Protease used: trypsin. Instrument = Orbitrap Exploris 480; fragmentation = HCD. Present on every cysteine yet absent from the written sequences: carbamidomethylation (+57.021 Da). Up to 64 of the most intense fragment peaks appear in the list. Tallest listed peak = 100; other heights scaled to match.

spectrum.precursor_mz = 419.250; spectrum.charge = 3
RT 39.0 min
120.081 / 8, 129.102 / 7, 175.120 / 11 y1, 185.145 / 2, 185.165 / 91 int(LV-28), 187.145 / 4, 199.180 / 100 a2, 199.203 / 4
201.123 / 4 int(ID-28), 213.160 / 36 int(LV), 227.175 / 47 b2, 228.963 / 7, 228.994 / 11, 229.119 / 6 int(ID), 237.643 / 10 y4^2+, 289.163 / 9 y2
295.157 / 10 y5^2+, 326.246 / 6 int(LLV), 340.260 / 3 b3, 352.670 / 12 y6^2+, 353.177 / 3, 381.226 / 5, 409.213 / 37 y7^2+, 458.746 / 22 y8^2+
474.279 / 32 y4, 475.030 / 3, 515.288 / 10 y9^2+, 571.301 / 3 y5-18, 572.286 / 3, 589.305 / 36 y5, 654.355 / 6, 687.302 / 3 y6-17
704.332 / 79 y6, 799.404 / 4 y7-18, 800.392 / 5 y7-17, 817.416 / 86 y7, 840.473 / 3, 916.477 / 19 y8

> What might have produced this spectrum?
{"LLLVIDDGKNR": "very high, 99%"}

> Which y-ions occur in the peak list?
y1, y2, y4, y5, y6, y7, y8 and y9.